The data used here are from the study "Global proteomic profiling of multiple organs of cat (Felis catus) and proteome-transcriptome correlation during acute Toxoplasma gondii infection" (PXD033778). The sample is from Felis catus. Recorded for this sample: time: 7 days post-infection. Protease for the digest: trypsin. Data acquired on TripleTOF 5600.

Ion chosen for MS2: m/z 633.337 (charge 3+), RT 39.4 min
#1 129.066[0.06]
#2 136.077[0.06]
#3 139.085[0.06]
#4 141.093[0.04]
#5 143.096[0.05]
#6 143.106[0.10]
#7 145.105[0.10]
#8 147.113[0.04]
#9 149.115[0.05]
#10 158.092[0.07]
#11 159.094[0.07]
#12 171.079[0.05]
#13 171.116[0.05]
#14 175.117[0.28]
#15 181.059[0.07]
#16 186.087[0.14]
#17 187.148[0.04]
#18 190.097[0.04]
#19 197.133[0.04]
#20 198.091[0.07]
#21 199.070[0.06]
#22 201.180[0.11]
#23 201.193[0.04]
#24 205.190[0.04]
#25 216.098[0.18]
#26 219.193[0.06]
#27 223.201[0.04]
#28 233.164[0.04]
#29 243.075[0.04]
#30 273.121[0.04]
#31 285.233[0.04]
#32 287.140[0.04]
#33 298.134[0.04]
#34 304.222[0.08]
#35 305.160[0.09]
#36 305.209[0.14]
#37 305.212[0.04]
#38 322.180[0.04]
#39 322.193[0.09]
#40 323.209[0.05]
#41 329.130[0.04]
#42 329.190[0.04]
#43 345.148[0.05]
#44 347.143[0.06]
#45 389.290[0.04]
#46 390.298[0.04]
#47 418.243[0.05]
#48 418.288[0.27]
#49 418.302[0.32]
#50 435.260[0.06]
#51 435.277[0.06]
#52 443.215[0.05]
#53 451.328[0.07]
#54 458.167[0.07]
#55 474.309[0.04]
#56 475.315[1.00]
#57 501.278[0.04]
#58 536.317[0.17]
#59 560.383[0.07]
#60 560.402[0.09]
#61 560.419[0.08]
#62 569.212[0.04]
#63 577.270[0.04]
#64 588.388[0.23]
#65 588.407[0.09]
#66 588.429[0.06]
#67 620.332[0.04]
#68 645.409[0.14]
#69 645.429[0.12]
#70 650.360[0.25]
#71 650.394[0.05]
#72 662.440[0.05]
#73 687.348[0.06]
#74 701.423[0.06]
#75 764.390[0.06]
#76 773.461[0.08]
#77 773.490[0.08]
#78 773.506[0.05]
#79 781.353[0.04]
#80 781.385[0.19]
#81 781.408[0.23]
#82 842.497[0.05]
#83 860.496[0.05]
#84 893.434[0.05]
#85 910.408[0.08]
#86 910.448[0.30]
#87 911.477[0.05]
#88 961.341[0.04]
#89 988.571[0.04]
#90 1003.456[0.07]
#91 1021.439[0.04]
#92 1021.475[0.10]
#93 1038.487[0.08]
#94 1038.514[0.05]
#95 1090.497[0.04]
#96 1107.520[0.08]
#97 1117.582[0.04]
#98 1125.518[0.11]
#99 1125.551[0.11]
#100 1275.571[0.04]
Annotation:
ion	m/z
y1+ +R	175.117
y2+ +F	322.193
y3+ +L	435.277
y4+ +T	536.317
y5+ +N	650.360
y6+ +M	781.408
y7+ +E	910.448
y8+ +Q	1038.514
y9+ +S	1125.551
b1+ +(itraq8)-L	418.302
b2+ +G	475.315
b3+ +I	588.407
b4+ +G	645.429
b5+ +Q	773.490
b7+ +SQ	988.571
y1-NH3+	158.092
y2-NH3+	305.160
y3-NH3+	418.243
y6-NH3+	764.390
y7-NH3+	893.434
y8-NH3+	1021.475
y9-H2O+	1107.520
b6-H2O+	842.497
a1+	390.298
a3+	560.402
internal GI	171.116
internal GQ	186.087
internal QS-H2O	198.091
internal QS	216.098
internal GQS	273.121
internal MNT-H2O	329.130
internal MNT	347.143
Putative peptide: (itraq8)-LGIGQSQEMNTLFR
Estimated confidence: 99%
Modified residues: an iTRAQ 8-plex tag on the N-terminus; Elemental formula: C75[13C]7H136N23[15N]O25S; Cleavages seen: 13 of 13; Measured neutral mass: 1896.989 Da